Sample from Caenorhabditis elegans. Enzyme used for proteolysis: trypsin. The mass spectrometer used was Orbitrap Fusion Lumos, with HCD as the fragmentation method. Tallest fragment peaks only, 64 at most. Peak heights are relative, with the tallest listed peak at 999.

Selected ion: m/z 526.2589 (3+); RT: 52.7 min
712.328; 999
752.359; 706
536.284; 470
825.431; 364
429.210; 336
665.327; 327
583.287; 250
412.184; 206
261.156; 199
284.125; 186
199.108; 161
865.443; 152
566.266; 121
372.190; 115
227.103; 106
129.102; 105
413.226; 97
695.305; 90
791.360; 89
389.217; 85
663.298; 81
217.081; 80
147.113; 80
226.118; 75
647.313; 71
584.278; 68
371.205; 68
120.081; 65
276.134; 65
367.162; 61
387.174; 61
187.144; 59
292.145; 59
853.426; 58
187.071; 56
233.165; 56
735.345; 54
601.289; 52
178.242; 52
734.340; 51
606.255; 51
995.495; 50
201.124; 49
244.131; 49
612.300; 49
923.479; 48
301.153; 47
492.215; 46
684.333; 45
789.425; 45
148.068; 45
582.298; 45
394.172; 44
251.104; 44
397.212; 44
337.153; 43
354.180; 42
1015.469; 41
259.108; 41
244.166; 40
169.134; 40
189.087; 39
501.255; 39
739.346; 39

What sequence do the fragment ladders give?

Precursor: m/z 526.2589; charge: 3+; neutral mass: 1575.755 Da.

y series | from C-terminus | start H2O + H+ (19.018):
y1 147.113: +128.095 = K
y2 261.156: +114.043 = N
y3 389.217: +128.061 = Q
y4 536.284: +147.067 = F
y5 665.327: +129.043 = E
y6 752.359: +87.032 = S
y7 865.443: +113.084 = L/I
The whole peptide (MH+) lies 711.32 above the last y ion, matching residues not identified by this step

Here is the b series, read from the N-terminus and starting from a proton (1.007):
b 301.153: +300.146 = residues not identified by this step
b 429.210: +128.057 = Q
b 583.287: +154.077 = a gap (could be G + P, in either order)
b 712.328: +129.041 = E

Combined: [gap 300.146]Q[gap 154.077]ELSEFQNK. These steps give only the mass of each gap. Mass does not tell L from I, so L stands for either.

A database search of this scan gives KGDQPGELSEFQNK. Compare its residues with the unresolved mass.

300.146 Da is KGD, whose residues add up to 300.143.
154.077 Da is PG, whose residues add up to 154.074.
Whole peptide: calculated 1575.753 Da, measured 1575.755.

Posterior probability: 0.99
Fragment matches: 120.081 = immonium F, 129.102 = y1-H2O, 147.113 = y1, 187.071 = internal GE, 189.087 = internal SE-CO, 201.124 = internal LS, 217.081 = internal SE, 226.118 = internal QP, 244.131 = y2-NH3, 261.156 = y2, 276.134 = internal FQ, 284.125 = b3-NH3, 292.145 = b6++, 301.153 = b3, 371.205 = y3-H2O, 372.190 = y3-NH3, 389.217 = y3, 397.212 = internal PGEL, 412.184 = b4-NH3, 429.210 = b4, 536.284 = y4, 583.287 = b6, 647.313 = y5-H2O, 665.327 = y5, 684.333 = a7, 695.305 = b7-NH3, 712.328 = b7, 752.359 = y6, 865.443 = y7